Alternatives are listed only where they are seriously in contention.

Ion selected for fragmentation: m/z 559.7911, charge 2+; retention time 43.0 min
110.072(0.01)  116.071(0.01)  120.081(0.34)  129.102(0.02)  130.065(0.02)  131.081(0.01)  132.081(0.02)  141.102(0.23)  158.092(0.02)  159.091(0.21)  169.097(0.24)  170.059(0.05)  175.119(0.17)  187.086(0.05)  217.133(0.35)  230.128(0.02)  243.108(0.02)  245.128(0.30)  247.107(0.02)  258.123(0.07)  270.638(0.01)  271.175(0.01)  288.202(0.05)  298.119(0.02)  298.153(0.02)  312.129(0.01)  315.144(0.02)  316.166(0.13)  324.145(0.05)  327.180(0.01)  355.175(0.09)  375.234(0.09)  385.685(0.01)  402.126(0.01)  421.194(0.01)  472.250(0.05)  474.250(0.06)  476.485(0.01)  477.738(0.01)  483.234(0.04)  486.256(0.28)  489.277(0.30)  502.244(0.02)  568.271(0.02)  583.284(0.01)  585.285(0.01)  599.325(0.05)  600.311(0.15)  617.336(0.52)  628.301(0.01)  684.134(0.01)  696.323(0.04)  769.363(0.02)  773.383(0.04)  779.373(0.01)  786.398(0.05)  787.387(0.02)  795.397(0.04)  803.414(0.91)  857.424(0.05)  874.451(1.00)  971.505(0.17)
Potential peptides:
#1 FPAWQNSIR, 99%
Modifications: none; Molecular formula: C52H75N15O13; Intensity explained: 90%; Bond coverage: 8 of 8
Peak annotations: 175.12 is y1 | 288.20 is y2 | 375.23 is y3 | 489.28 is y4 | 617.34 is y5 | 803.41 is y6 | 874.45 is y7 | 971.51 is y8 | 486.26 is y8++ | 245.13 is b2 | 316.17 is b3 | 502.24 is b4 | 158.09 is y1-NH3 | 271.18 is y2-NH3 | 472.25 is y4-NH3 | 599.33 is y5-H2O | 600.31 is y5-NH3 | 857.42 is y7-NH3 | 477.74 is y8-NH3++ | 298.15 is b3-H2O | 217.13 is a2 | 474.25 is a4 | 141.10 is internal-PA-CO | 169.10 is internal-PA | 230.13 is internal-AW-CO | 243.11 is internal-QN | 258.12 is internal-AW | 315.14 is internal-WQ | 355.18 is internal-PAW | 483.23 is internal-PAWQ | 120.08 is Imm-F | 159.09 is Imm-W

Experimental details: Biological source: Homo sapiens. The enzyme used for digestion was trypsin. Fragmentation: HCD.